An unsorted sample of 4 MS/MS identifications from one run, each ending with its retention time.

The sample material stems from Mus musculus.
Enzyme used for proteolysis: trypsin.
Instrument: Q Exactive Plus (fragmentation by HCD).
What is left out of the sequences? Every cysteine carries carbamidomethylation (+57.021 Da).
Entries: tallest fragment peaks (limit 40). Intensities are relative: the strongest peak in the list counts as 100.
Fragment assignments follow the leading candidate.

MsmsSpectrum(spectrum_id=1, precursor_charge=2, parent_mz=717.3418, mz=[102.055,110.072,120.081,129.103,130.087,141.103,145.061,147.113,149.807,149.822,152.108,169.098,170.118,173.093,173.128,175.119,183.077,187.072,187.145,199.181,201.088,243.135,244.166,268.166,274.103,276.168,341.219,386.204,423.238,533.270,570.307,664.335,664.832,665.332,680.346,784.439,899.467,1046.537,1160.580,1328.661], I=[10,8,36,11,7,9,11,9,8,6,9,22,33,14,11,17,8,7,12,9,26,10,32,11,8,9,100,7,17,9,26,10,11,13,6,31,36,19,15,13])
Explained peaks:
ion	m/z
imm E	102.055
imm F	120.081
b2	145.061
y1	175.119
b3	274.103
y2	276.168
y3	423.238
y4	570.307
y5	784.439
y6	899.467
y7	1046.537
y8	1160.580
Candidate sequences:
* SGENFDK(hib)FFTR [fairly confident, 90%]
tR = 33.7 min

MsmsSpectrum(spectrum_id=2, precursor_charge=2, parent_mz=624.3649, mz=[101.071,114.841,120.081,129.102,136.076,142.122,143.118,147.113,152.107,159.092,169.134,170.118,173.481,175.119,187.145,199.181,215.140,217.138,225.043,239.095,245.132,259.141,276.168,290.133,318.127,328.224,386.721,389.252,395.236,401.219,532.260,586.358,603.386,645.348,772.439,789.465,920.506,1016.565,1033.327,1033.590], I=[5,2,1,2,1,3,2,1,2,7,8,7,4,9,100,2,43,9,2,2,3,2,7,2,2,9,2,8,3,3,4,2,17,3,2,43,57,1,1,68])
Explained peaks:
ion	m/z
imm W	159.092
y1	175.119
a2	187.145
b2	215.140
internal IM-28	217.138
internal IM	245.132
y2-17	259.141
y2	276.168
internal MW-28	290.133
internal MW	318.127
b3	328.224
y5-17^2	386.721
y3	389.252
y5^2	395.236
internal WK(hib)	401.219
internal MWK(hib)	532.260
y4-17	586.358
y4	603.386
b5	645.348
y5-17	772.439
y5	789.465
y6	920.506
y7-17	1016.565
y7	1033.590
Candidate sequences:
* TIIMWK(hib)LTR [fairly confident, 90%]
tR = 39.2 min

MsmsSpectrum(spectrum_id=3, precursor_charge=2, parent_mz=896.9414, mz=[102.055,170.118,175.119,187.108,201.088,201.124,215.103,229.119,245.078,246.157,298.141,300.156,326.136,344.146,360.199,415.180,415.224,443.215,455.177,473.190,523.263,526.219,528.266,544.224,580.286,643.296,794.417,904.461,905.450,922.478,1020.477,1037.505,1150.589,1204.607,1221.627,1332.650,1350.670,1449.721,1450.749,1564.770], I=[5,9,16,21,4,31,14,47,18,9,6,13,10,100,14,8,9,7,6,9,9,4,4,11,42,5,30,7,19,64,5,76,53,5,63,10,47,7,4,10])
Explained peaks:
ion	m/z
imm E	102.055
y1	175.119
internal DV-28	187.108
internal EA	201.088
a2	201.124
internal DV	215.103
b2	229.119
internal ED	245.078
y2	246.157
internal VEA	300.156
b3-18	326.136
b3	344.146
y3	360.199
b4	443.215
internal EDVE	473.190
y4	523.263
y5	580.286
b6	643.296
y6	794.417
y7-17	905.450
y7	922.478
y8-17	1020.477
y8	1037.505
y9	1150.589
y10-17	1204.607
y10	1221.627
y11-18	1332.650
y11	1350.670
y13	1564.770
Candidate sequences:
* VEDVEALDQK(hib)GYNAR [fairly confident, 90%]
tR = 22.5 min

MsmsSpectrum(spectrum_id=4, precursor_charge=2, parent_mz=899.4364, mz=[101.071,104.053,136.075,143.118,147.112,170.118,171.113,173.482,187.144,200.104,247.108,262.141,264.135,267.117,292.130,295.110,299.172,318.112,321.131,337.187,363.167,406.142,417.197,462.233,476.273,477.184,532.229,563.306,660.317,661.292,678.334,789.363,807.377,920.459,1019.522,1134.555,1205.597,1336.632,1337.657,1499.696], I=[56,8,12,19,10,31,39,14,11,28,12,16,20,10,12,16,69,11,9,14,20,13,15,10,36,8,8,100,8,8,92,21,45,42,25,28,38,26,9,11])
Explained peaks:
ion	m/z
imm Q	101.071
imm M	104.053
imm Y	136.075
a2	143.118
y1	147.112
b2	171.113
internal AQ	200.104
y2	262.141
internal QY-28	264.135
internal YM-28	267.117
internal QY	292.130
internal YM	295.110
b3	299.172
internal MAD	318.112
internal AQY	363.167
internal DSK(hib)	417.197
b4	462.233
y3	476.273
internal DSK(hib)D	532.229
y4	563.306
y5-18	660.317
y5	678.334
y6-18	789.363
y6	807.377
y7	920.459
y8	1019.522
y9	1134.555
y10	1205.597
y11	1336.632
y12	1499.696
Candidate sequences:
* VAQYMADVLEDSK(hib)DK [fairly confident, 90%]
tR = 27.7 min